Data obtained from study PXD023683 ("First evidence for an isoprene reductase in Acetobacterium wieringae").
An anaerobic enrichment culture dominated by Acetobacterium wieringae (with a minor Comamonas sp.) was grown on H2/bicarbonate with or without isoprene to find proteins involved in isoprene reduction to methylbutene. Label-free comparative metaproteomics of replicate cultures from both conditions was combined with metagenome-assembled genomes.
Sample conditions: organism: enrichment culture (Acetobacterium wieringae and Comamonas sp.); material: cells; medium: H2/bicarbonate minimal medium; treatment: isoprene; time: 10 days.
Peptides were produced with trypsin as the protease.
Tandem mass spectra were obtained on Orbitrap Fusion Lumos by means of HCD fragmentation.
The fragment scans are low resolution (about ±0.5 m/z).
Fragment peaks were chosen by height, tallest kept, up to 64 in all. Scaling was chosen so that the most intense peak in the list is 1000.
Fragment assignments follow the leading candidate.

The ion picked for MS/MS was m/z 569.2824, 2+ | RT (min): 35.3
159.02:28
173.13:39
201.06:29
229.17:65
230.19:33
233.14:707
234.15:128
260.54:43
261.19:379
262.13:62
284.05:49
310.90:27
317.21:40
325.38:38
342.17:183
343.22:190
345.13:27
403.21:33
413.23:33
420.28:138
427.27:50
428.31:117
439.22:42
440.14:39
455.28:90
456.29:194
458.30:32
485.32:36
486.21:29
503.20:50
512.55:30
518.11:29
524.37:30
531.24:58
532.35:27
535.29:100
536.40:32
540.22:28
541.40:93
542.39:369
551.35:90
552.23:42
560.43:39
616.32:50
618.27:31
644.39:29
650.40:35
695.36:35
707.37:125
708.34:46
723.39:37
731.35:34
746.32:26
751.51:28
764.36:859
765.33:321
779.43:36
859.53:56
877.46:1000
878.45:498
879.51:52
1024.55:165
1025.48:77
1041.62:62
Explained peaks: 234.15 -> y2, 420.28 -> y3, 535.29 -> y4, 650.40 -> y5, 707.37 -> y6, 764.36 -> y7, 877.46 -> y8, 439.22 -> y8 2+, 1024.55 -> y9, 261.19 -> b2, 746.32 -> y7-H2O, 859.53 -> y8-H2O, 413.23 -> b4-H2O, 233.14 -> a2, 560.43 -> p-H2O 2+, 536.40 -> y4 M+1, 708.34 -> y6 M+1, 765.33 -> y7 M+1, 878.45 -> y8 M+1, 1025.48 -> y9 M+1
Best hit: LFLGGDDWSK 99%
Mods: none
Chemical formula: C53H76N12O16
Calculated monoisotopic mass: 1136.5502 Da
Bond coverage: 8 of 9
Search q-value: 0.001
Neutral mass: 1136.550 Da
Residues whose order the peaks leave open: S9-K10